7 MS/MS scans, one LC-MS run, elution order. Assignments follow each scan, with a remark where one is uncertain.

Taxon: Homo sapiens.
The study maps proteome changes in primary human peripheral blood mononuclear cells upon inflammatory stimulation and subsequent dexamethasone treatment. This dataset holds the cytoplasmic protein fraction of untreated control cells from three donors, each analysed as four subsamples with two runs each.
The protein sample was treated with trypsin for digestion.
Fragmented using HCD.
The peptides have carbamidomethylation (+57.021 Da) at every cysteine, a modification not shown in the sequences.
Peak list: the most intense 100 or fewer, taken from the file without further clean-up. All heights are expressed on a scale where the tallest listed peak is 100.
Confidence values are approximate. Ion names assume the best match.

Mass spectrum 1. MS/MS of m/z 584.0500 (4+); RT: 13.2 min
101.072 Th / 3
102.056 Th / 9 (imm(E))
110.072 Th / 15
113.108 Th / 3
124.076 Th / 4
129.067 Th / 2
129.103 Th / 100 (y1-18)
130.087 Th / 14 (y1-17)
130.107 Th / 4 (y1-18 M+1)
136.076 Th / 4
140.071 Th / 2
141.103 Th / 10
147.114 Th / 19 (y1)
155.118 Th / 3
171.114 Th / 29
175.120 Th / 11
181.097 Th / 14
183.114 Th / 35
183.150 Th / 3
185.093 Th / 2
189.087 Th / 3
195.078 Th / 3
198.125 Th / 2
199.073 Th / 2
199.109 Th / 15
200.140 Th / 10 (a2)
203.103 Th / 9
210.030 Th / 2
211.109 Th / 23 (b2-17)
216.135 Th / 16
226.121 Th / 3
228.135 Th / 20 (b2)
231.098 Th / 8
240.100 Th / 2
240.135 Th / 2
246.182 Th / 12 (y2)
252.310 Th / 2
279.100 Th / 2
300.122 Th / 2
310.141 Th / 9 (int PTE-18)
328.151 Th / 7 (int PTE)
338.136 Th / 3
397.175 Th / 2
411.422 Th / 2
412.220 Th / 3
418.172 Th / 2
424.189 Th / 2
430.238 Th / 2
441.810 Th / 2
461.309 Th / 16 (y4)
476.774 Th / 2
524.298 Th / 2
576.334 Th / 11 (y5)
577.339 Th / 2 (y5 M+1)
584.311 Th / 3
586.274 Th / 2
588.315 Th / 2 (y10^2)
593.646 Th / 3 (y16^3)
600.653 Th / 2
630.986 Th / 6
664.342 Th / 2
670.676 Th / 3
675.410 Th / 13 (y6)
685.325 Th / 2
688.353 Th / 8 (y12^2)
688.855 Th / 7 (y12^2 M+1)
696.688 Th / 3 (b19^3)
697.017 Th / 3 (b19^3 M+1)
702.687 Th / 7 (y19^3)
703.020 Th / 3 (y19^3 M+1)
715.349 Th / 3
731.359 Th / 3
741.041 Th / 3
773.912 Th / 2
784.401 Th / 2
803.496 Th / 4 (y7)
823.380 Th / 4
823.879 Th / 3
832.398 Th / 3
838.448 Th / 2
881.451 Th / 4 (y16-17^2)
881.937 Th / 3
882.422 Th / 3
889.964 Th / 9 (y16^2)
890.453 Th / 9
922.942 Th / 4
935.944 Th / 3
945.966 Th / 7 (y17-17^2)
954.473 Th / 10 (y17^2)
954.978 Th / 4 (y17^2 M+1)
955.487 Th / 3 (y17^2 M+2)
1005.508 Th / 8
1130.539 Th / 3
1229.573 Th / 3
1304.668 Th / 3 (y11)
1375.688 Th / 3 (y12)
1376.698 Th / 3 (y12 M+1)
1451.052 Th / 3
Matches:
  INPTESTSKAEENEKVDSKVK	99%
Modifications: none; Taxon: Homo sapiens

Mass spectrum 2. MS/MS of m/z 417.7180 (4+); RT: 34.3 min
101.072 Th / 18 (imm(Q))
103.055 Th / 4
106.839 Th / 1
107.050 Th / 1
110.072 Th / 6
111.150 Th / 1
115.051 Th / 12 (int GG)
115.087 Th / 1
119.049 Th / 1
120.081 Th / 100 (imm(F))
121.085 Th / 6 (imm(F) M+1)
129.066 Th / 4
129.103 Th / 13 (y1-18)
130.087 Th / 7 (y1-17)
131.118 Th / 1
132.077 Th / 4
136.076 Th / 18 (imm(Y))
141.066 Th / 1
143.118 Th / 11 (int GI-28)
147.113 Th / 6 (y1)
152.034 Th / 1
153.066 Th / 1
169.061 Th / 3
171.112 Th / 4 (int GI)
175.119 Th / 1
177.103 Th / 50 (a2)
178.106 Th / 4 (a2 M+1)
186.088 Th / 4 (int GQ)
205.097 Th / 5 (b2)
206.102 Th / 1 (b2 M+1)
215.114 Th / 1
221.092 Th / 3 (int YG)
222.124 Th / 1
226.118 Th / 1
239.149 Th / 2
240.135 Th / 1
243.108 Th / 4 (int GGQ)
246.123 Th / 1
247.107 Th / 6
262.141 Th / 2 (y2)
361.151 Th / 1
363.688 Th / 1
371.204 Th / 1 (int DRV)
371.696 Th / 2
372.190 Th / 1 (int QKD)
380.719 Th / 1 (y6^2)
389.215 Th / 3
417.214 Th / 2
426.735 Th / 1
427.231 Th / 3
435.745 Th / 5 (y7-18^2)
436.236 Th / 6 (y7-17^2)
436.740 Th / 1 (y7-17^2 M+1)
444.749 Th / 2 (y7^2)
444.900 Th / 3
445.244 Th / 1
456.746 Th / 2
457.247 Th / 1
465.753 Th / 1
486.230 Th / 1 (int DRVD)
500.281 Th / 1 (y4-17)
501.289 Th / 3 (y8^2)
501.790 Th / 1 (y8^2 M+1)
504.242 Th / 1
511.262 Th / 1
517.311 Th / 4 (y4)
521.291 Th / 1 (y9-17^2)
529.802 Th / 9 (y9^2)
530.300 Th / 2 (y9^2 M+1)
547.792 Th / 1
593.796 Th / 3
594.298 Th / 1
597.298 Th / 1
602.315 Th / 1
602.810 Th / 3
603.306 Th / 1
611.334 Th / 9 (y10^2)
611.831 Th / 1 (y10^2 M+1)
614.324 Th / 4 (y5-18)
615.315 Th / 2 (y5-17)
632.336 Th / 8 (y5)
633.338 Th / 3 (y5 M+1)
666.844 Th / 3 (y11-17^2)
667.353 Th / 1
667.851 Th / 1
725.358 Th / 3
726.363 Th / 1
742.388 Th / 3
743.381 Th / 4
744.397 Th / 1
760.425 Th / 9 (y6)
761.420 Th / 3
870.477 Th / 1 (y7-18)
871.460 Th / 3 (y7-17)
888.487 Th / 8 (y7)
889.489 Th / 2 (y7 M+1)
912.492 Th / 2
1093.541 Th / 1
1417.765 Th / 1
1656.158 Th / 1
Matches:
  GFGGQYGIQKDRVDK	99%
Modifications: none; Taxon: Homo sapiens

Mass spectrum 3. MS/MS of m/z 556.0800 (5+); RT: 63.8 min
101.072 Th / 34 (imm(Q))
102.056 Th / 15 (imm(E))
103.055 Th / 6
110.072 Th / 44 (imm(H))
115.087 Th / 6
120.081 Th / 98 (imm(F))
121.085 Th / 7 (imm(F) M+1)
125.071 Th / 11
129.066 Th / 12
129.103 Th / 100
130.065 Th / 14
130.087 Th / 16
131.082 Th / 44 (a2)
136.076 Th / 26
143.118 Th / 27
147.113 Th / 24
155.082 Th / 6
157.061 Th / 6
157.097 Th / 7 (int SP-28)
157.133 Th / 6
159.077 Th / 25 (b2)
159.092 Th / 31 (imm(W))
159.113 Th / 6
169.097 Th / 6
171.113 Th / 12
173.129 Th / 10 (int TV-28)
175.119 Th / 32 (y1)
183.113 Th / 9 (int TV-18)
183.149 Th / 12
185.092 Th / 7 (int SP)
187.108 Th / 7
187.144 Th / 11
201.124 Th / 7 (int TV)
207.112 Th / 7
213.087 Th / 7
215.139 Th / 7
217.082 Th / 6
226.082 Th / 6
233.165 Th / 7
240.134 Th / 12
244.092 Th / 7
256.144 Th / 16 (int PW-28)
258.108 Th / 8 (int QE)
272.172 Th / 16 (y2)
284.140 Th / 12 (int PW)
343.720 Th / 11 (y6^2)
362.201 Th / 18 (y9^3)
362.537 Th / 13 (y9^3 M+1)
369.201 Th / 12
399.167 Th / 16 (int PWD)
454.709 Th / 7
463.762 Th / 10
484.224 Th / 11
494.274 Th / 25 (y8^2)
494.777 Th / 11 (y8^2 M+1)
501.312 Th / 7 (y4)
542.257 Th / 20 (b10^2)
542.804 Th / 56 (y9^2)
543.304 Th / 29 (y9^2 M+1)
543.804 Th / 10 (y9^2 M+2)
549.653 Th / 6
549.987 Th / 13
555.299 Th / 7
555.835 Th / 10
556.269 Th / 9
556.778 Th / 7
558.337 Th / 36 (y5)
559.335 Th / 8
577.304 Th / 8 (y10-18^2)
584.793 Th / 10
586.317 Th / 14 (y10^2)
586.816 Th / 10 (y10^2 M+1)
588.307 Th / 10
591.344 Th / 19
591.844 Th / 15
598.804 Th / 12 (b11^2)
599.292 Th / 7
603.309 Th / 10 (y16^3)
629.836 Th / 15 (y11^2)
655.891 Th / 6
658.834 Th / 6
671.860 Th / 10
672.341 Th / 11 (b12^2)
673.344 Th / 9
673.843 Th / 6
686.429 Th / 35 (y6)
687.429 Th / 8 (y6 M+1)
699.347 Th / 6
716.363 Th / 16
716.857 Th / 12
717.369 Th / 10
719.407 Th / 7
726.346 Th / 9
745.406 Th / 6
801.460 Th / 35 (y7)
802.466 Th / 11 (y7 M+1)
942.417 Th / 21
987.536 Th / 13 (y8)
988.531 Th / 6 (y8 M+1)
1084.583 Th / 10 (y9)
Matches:
  SAQETVKHSDLFSSSSPWDKGTKPR selected as M+1	90%
Modifications: none

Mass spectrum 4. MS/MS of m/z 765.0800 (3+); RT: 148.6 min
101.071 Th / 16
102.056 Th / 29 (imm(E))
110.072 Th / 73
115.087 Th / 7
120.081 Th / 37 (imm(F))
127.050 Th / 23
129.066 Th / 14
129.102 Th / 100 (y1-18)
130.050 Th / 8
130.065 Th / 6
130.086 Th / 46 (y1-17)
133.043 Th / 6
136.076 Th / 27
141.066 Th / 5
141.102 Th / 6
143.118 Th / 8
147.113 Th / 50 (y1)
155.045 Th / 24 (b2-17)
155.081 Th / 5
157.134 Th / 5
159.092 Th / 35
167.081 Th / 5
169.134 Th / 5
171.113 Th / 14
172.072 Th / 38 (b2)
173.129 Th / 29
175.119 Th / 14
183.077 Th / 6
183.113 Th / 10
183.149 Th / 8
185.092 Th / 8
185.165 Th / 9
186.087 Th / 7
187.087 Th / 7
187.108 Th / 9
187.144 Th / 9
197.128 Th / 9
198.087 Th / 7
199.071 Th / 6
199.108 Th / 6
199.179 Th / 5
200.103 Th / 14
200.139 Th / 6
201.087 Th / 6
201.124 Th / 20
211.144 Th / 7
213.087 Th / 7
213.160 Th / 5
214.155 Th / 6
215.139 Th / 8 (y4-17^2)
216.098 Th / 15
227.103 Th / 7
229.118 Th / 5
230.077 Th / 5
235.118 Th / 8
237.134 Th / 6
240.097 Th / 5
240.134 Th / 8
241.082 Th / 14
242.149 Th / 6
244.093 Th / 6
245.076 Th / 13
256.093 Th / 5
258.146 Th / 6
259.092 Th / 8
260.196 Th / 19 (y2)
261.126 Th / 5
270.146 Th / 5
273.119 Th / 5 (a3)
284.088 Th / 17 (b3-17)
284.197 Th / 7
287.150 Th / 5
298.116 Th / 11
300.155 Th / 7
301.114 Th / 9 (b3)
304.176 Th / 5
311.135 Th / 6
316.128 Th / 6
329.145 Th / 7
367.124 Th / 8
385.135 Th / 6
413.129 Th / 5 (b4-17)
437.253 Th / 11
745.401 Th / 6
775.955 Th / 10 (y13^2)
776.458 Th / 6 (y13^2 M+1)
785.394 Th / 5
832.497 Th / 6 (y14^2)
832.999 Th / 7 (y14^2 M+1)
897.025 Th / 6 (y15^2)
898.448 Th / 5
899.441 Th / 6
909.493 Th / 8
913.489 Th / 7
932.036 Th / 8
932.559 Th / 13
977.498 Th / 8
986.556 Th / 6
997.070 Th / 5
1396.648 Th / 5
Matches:
  GNEEAQ[Deamidated]IFRPLKFNTTSVIK	65%
  GNEEAQIFRPLKFNTTSVIK selected as M+1	25%
Taxon: Homo sapiens

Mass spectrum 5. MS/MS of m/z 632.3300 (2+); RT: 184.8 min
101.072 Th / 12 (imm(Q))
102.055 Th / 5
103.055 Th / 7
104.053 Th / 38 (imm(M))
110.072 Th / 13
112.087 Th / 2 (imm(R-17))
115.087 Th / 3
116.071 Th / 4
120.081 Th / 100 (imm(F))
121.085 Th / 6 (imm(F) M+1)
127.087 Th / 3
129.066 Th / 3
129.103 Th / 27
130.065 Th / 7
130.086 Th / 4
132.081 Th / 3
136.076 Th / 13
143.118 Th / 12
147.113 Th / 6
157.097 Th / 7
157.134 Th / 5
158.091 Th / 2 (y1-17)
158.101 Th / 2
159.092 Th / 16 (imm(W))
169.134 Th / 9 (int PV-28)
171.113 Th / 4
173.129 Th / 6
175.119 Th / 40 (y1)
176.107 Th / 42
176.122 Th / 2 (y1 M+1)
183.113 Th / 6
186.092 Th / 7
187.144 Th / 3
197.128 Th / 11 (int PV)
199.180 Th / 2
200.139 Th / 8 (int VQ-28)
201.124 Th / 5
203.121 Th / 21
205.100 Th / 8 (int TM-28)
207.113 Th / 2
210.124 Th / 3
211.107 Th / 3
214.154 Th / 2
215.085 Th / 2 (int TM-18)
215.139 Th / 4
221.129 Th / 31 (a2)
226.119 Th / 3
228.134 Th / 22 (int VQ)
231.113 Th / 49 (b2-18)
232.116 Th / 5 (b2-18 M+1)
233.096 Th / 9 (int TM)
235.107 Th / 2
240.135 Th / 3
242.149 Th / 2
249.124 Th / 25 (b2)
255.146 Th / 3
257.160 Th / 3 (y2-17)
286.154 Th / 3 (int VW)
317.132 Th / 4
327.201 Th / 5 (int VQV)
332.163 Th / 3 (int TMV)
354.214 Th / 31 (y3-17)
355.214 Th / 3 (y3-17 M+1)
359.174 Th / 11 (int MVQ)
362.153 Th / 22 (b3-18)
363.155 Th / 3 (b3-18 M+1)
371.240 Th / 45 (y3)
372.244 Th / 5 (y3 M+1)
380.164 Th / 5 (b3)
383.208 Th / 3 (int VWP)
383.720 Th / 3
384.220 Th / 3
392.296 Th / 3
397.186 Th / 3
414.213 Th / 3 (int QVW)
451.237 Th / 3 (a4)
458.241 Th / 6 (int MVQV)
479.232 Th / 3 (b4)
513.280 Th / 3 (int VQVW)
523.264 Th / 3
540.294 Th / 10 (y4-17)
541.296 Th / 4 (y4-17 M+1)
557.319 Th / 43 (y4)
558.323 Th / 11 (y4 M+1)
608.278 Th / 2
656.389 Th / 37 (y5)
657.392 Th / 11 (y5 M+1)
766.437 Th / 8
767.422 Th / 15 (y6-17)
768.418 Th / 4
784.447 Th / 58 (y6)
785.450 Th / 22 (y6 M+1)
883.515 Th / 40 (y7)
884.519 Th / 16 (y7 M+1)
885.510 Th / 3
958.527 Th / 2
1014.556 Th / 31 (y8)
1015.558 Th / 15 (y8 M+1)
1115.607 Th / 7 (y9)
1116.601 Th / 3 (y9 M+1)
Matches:
  FTMVQVWPVR selected as M+1	90%
Modifications: none; Taxon: Homo sapiens

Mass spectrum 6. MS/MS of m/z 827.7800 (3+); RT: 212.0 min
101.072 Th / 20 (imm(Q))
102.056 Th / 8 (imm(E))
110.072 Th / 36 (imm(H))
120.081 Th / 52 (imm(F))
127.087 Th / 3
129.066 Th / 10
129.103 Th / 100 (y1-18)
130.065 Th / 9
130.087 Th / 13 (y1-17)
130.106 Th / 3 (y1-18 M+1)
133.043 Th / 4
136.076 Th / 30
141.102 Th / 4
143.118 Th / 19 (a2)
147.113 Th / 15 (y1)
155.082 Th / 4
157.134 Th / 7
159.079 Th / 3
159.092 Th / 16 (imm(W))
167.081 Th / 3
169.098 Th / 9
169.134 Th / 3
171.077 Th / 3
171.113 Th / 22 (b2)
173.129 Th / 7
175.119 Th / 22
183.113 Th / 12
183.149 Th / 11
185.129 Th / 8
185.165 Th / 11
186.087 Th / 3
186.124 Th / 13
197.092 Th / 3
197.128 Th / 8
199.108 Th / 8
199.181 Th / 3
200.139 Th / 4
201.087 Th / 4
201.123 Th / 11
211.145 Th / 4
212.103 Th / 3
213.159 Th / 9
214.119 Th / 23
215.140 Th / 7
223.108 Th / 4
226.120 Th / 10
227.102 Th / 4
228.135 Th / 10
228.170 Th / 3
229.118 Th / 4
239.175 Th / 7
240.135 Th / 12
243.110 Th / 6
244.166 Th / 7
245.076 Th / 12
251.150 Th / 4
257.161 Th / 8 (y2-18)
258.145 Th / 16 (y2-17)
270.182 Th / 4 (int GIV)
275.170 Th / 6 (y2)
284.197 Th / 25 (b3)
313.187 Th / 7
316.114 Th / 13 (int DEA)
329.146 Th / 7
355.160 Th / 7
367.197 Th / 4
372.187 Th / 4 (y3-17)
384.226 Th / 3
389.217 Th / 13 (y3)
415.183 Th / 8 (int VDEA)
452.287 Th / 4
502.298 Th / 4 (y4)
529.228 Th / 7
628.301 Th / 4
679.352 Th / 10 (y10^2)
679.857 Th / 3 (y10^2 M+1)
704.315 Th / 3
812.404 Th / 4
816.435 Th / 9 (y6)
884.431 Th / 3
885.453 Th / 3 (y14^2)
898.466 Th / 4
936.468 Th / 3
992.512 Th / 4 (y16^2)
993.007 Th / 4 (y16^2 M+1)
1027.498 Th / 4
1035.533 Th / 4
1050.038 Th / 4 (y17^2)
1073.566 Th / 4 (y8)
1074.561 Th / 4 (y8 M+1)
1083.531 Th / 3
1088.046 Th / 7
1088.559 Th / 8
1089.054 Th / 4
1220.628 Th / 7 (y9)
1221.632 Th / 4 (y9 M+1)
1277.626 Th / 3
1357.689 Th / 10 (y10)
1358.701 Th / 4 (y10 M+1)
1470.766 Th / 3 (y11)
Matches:
  LGIVN[Deamidated]VDEAVLHFKEWQLNQK	50%
  LGIVNVDEAVLHFKEWQLNQK selected as M+1	45%
Taxon: Homo sapiens

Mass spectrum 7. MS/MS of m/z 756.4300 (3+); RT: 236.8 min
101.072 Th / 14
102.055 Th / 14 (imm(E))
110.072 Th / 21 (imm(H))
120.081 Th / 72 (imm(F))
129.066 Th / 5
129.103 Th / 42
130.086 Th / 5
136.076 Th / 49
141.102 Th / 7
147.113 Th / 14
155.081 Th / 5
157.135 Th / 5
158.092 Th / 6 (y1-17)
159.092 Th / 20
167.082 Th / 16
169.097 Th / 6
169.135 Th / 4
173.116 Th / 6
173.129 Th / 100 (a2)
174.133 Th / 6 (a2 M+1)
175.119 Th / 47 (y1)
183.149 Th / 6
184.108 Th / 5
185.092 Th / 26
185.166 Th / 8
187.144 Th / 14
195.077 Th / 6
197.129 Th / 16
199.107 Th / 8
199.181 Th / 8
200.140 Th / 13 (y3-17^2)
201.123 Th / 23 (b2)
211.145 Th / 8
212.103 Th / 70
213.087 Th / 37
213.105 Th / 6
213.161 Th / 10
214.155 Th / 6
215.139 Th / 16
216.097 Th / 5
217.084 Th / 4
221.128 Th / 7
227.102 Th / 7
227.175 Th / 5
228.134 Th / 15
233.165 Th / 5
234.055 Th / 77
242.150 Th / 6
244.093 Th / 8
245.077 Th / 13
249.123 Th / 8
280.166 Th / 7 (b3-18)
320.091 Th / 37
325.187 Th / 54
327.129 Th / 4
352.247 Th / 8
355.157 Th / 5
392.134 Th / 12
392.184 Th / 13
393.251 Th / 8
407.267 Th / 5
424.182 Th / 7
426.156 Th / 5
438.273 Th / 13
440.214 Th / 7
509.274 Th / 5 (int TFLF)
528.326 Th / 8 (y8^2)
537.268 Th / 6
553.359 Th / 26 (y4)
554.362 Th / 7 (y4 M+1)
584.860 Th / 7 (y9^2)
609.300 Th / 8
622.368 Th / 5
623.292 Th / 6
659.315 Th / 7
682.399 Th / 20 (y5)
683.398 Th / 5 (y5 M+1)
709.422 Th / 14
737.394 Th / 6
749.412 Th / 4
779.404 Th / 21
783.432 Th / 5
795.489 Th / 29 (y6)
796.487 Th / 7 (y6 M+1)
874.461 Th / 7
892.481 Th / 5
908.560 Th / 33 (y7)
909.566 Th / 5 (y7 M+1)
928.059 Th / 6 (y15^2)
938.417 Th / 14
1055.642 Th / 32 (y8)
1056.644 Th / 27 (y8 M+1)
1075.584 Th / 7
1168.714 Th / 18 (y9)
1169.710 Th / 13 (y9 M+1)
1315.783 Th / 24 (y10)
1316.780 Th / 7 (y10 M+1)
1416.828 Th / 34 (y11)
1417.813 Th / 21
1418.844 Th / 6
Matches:
  SLPDPN[Deamidated]LITFLFLLEHLKR	95%
Modifications: deamidation on N6; Taxon: Homo sapiens